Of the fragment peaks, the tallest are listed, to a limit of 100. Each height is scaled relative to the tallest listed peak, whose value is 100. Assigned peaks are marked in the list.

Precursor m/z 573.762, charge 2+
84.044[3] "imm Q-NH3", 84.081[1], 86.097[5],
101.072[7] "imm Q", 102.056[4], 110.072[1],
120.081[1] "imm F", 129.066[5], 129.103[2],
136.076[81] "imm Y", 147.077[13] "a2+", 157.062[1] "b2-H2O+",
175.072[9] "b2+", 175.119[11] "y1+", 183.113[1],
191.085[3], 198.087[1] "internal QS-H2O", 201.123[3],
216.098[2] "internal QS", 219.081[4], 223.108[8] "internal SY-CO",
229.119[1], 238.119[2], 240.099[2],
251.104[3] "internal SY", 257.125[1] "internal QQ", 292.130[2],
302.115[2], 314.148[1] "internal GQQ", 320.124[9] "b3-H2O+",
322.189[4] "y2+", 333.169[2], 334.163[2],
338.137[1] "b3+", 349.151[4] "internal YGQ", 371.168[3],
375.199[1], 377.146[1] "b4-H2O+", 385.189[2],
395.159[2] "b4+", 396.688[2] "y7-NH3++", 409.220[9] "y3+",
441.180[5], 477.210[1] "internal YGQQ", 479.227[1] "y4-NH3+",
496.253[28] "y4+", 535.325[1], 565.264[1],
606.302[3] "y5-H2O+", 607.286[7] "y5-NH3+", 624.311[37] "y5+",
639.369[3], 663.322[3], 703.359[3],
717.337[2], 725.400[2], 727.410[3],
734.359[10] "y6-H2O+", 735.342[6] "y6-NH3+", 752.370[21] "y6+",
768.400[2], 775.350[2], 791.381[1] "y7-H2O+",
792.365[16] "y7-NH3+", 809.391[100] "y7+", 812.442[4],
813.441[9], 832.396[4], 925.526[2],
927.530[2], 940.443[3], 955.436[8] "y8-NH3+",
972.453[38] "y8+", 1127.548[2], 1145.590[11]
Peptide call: SSYGQQSSFR [99%]
Mods: none; Formula: C48H71N15O18; Calculated monoisotopic mass: 1145.5102 Da; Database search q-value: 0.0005; Protein: RNA-binding protein EWS (EWSR1, Q01844); Residues: 259-268; Organism: Homo sapiens

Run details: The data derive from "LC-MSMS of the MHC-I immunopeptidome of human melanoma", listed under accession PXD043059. The sample is from Homo sapiens. The sample: extract: MHC class I immunoprecipitated peptides. Digestion enzyme: none used. Spectrometer: orbitrap.